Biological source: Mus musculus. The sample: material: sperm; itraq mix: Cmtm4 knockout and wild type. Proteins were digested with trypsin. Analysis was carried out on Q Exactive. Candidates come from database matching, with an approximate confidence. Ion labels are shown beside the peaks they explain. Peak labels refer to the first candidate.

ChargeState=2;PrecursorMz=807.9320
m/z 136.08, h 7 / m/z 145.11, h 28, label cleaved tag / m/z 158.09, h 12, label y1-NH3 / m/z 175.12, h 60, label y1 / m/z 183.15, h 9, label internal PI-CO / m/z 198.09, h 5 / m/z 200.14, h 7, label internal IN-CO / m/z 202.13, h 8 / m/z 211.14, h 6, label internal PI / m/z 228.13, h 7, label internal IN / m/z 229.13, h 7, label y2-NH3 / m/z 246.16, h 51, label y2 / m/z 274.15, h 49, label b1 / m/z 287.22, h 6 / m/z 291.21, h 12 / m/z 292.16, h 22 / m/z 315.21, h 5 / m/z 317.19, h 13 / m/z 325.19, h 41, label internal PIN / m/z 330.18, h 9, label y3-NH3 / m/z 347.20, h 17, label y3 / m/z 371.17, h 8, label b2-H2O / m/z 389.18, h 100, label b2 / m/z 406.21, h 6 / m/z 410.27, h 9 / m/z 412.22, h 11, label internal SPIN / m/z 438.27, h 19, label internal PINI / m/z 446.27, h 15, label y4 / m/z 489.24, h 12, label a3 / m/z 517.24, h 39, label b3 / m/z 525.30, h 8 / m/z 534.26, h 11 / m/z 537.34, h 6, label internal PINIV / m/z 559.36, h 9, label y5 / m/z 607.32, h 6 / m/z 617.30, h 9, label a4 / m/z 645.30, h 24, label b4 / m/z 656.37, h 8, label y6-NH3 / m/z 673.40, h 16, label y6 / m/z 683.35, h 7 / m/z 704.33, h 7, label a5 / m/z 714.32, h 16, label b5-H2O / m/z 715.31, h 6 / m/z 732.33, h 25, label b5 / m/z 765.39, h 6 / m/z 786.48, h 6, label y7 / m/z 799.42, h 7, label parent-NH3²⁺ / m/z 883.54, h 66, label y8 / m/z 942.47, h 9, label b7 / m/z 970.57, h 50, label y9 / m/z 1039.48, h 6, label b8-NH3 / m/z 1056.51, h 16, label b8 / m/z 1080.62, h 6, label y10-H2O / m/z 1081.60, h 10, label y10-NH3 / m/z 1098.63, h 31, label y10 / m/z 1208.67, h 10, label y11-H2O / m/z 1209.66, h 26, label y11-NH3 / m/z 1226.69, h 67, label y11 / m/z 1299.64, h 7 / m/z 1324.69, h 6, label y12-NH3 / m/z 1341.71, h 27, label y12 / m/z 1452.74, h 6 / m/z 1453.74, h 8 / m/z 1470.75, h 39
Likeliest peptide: [iTRAQ4plex]-EN[Deamidated]QQSPINIVTAR (0.99)
Molecular formula: C65[13C]3H115N20[15N]O24; Monoisotopic mass: 1613.8495 Da; Intensity explained: 83%; Cleavages seen: 12 of 12; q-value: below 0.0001; Precursor neutral mass: 1613.849 Da; Order not shown by the fragments: none